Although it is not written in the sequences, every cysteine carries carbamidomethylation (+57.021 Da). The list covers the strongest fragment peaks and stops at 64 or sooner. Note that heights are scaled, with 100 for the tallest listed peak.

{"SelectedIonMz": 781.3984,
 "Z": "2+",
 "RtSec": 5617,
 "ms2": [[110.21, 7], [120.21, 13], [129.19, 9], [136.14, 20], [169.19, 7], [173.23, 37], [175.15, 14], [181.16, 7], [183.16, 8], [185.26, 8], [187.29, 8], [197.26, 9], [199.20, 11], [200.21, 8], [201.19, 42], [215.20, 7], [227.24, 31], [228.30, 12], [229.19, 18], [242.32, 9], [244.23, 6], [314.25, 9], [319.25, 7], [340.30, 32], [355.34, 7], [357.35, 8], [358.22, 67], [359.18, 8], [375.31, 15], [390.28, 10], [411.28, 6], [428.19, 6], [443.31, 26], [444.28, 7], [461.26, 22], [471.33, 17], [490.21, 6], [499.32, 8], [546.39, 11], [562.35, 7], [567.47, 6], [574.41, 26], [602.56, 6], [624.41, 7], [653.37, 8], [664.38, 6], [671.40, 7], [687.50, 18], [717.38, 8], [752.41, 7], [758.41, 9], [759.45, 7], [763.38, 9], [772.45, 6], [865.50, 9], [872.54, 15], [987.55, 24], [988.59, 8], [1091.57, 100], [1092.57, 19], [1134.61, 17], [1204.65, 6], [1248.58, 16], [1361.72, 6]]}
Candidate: MPEIPELVYDSLR
Estimated probability: 0.65
Competing matches: MPELPELVYDSLR (0.35)
Measured neutral mass: 1560.782 Da
Ions assigned for the first candidate: 136.14 -> imm. Y, 175.15 -> y1, 201.19 -> a2, 229.19 -> b2, 340.30 -> b3-18, 357.35 -> y3-18, 358.22 -> b3, 359.18 -> b3 isotope, 375.31 -> y3, 443.31 -> a4, 471.33 -> b4, 490.21 -> y4, 546.39 -> y9^2, 653.37 -> y5, 752.41 -> y6, 772.45 -> p-18^2, 865.50 -> y7, 1091.57 -> y9, 1092.57 -> y9 isotope, 1204.65 -> y10

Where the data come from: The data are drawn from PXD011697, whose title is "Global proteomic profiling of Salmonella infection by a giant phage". Digestion enzyme: trypsin. The instrument used was Orbitrap Fusion Lumos. Fragment m/z values are accurate only to about 0.5.